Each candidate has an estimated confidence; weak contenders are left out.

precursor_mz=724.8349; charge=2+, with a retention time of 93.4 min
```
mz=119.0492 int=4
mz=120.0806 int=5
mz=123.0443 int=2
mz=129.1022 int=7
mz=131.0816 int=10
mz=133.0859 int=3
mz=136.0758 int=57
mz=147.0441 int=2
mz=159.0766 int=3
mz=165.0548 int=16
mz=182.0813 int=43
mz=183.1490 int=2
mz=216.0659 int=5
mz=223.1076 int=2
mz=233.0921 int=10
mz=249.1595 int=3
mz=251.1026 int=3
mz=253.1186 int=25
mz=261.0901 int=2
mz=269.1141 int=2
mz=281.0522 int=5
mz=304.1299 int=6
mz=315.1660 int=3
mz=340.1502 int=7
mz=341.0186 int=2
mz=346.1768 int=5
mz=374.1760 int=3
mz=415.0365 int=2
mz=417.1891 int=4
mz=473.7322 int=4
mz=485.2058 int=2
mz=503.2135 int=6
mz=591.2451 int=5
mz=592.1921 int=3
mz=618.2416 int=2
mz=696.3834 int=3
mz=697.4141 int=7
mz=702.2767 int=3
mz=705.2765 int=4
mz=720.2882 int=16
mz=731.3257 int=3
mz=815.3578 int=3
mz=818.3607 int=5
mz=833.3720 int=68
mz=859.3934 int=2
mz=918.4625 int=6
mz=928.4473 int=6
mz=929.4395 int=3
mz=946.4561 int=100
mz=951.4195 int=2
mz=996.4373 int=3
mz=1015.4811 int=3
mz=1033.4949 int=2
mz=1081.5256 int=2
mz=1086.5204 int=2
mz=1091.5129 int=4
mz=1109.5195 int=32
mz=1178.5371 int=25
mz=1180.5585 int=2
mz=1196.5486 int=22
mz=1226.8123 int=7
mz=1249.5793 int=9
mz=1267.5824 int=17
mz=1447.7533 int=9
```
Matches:
1. KSDEMELLYSAY (prob. 0.99)
Modifications: none | Formula: C64H97N13O23S | Calculated monoisotopic mass: 1447.6541 Da | Error: +0.8 ppm | Intensity explained: 78% | Bond coverage: 7 of 11 | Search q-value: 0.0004 | Taxon: Homo sapiens
Peak annotations: 182.0813 = y1, 253.1186 = y2, 340.1502 = y3, 503.2135 = y4, 591.2451 = b5, 720.2882 = b6, 833.3720 = b7, 417.1891 = b7^2+, 946.4561 = b8, 473.7322 = b8^2+, 1109.5195 = b9, 1196.5486 = b10, 1267.5824 = b11, 485.2058 = y4-H2O, 702.2767 = b6-H2O, 815.3578 = b7-H2O, 928.4473 = b8-H2O, 1091.5129 = b9-H2O, 1178.5371 = b10-H2O, 1249.5793 = b11-H2O, 918.4625 = a8, 1081.5256 = a9, 131.0816 = internal-SA-CO, 159.0766 = internal-SA, 223.1076 = internal-YS-CO, 233.0921 = internal-YS-H2O, 251.1026 = internal-YS, 261.0901 = internal-EM, 374.1760 = internal-MEL, 136.0758 = imm Y

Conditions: The sample derives from Homo sapiens. Experimental condition: material: primary tumor tissue (colon); clinical group: colorectal adenocarcinoma; extract: HLA class I peptides (W6/32 immunoprecipitation). Proteolytic digestion was not part of the sample preparation. Instrument of acquisition: Orbitrap Ascend.